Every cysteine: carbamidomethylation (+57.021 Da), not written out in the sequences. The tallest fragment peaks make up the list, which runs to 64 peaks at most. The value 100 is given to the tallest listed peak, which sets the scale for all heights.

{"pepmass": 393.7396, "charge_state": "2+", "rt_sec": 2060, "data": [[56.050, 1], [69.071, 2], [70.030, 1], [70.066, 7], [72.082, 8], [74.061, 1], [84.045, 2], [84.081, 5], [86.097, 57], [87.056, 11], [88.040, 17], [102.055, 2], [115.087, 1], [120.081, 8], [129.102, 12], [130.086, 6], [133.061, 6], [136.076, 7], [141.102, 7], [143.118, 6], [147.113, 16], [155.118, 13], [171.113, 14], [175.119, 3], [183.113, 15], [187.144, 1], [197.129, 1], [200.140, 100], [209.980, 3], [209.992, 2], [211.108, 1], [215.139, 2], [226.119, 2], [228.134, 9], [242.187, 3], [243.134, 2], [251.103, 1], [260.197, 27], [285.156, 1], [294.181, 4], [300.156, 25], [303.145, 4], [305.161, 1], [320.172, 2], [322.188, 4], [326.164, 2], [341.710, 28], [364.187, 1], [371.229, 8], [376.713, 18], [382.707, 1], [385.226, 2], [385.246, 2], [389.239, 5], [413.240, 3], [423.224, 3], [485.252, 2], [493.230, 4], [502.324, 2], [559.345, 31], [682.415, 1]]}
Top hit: NLGLEIK
Certainty: favoured
Also possible: NIGLEIK, outside chance
I/L variants: identical fragment masses.
Neutral mass: 785.465 Da
Ion assignments (top candidate):
a2: 200.140
imm L/I: 86.097
y5: 559.345
y2: 260.197
GLE internal: 300.156
y1: 147.113
LG internal: 171.113
y1-H2O: 129.102
a1: 87.056
b2: 228.134
y3-H2O: 371.229
LG-CO internal: 143.118
y1-NH3: 130.086
imm K-NH3: 84.081
y3: 389.239
LGLE internal: 413.240
y2-H2O: 242.187
y4: 502.324
imm E-H2O: 84.045
imm E: 102.055
precursor-NH3²⁺: 385.226
LE internal: 243.134
LE-CO internal: 215.139
b3: 285.156
b2-NH3: 211.108

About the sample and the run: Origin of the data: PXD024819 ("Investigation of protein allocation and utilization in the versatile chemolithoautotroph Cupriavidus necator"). Organism(s): Cupriavidus necator H16. The sample: strain: H16 (DSM 428); genome: GCA_000009285.2; material: whole cells; setting: chemostat steady state; medium: minimal medium, ammonium limitation (fructose carbon source); dilution rate: 0.25 per hour. The proteins had been digested by trypsin. Spectra were recorded on Q Exactive HF using HCD fragmentation.